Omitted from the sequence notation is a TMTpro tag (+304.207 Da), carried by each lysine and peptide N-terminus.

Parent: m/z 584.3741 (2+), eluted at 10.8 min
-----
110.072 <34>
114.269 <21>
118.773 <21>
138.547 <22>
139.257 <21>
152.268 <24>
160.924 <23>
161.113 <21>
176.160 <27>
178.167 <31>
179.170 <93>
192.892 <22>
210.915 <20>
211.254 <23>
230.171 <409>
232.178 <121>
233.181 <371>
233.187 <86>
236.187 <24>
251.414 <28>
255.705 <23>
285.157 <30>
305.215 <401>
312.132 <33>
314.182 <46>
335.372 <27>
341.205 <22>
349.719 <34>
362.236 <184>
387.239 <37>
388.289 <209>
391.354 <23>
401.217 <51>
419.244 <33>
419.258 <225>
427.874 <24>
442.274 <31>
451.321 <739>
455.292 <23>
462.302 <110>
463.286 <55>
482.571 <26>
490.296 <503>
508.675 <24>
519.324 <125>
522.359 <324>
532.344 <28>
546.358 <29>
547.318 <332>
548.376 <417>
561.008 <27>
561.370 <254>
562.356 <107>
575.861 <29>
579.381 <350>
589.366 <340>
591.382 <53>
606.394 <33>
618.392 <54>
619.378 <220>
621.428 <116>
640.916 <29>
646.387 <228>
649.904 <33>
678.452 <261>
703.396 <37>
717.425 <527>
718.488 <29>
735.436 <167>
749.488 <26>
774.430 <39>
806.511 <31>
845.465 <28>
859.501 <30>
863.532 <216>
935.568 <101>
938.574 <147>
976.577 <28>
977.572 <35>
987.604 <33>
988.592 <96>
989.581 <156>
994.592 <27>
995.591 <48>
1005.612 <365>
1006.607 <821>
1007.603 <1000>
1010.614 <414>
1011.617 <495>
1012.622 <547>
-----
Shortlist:
1) GAVGGAK (90%)
Mods: only the fixed ones; Chemical formula: C39[13C]14H92N10[15N]4O14; Calculated mass: 1166.7269 Da; Error: +5.8 ppm; Share of listed intensity explained: 29%; Cleavages seen: 5 of 6; Protein: Ubiquitin carboxyl-terminal hydrolase 19 (Usp19, Q3UJD6); Residues: 430-436; Organism: Mus musculus; Neutral mass: 1166.734 Da; Stretches of unproven order: A2-V3
Annotated peaks: internal AVGG 285.157, cleaved tag 305.215, b1 362.236, y1 451.321, y2 522.359, b3 532.344, y3-H2O 561.370, y3-NH3 562.356, precursor-NH3 2+ 575.861, y3 579.381, b4 589.366, y4-H2O 618.392, y4-NH3 619.378, b5 646.387, b6 717.425, y6 806.511

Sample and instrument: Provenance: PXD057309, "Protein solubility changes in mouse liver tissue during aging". The origin of the sample is Mus musculus. Liver fractions run on short gels, in-gel trypsin digestion, TMT 18-plex labelling, pooled, basic pH reverse-phase offline fractionation, nano C18 acidic LC-MS/MS (90 min) in data-dependent HCD mode. Sample details: run type: fraction series; material: liver; fraction: 40. Digestion: trypsin. Note that the data were acquired on Orbitrap Exploris 480 with HCD fragmentation.